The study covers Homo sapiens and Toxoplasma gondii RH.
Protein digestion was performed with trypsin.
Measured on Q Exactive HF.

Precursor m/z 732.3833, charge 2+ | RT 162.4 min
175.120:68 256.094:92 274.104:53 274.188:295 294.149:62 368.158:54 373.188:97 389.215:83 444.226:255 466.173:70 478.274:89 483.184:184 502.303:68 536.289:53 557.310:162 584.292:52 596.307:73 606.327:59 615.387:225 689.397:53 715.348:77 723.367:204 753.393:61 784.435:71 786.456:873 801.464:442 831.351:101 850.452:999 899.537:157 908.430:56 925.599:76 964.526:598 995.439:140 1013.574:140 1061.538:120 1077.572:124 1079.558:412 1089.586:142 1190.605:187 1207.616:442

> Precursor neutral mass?
Applying (m/z − 1.00728) × 2 yields 1462.752 Da.

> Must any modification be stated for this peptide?
Yep: oxidation on M12.

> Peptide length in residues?
13 amino acid residues.

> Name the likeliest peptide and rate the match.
{"GSELNLPFQAIM[+15.9949]K": "99%"}

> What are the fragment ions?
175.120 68 none
256.094 92 b3-H2O+
274.104 53 b3+
274.188 295 none
294.149 62 y2+
368.158 54 none
373.188 97 PFQ internal
389.215 83 none
444.226 255 PFQA internal
466.173 70 none
478.274 89 y4+
483.184 184 none
502.303 68 none
536.289 53 none
557.310 162 PFQAI internal
584.292 52 none
596.307 73 b6-H2O+
606.327 59 y5+
615.387 225 none
689.397 53 y6-CH4SO+
715.348 77 none
723.367 204 prec-H2O++
753.393 61 y6+
784.435 71 none
786.456 873 y7-CH4SO+
801.464 442 none
831.351 101 none
850.452 999 y7+
899.537 157 y8-CH4SO+
908.430 56 none
925.599 76 none
964.526 598 none
995.439 140 none
1013.574 140 y9-CH4SO+
1061.538 120 none
1077.572 124 y9+
1079.558 412 none
1089.586 142 none
1190.605 187 none
1207.616 442 none
Probably co-isolated: QQQDYWLIDVR/2 at m/z 732.37, with 175.120 (y1+); 274.188 (y2+); 389.215 (y3+); 502.303 (y4+); 615.387 (y5+); 801.464 (y6+); 964.526 (y7+); 1079.558 (y8+); 1207.616 (y9+)